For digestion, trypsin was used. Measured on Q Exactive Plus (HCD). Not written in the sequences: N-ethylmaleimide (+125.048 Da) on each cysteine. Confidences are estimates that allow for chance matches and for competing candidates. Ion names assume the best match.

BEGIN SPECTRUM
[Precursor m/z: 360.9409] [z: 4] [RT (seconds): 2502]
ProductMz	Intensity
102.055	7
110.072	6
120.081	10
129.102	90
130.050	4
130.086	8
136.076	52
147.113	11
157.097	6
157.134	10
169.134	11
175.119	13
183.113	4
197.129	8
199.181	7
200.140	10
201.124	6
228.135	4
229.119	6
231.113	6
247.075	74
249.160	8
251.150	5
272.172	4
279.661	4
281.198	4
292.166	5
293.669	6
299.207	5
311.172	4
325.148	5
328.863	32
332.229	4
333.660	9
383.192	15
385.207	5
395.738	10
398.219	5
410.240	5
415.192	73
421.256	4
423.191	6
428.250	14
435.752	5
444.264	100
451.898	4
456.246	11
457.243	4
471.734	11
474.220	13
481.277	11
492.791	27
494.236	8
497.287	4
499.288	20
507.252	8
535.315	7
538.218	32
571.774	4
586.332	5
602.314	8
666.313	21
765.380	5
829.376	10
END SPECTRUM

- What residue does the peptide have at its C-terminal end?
  K = lysine.

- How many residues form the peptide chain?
  Residue count: 12.

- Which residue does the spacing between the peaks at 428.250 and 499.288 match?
  The separation is 71.038, consistent with alanine (A) at residue mass 71.037.

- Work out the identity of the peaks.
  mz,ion
102.055,E immonium
129.102,y1-H2O
130.086,y1-NH3
136.076,Y immonium
147.113,y1
183.113,b2-NH3
200.140,b2
281.198,b3-H2O
299.207,b3
325.148,y5-NH3 2+
333.660,y5 2+
383.192,y6-CH4SO 2+
410.240,b4-H2O
415.192,y6 2+
423.191,y3
428.250,b4
457.243,y11 3+
471.734,y7 2+
474.220,y4-CH4SO
481.277,b5-H2O
499.288,b5
507.252,y8 2+
538.218,y4
571.774,y9 2+
602.314,y5-CH4SO
666.313,y5
765.380,y6-CH4SO
829.376,y6

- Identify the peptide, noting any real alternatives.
  AKVEAIYKDM(+15.99)EK
Reliability: 99%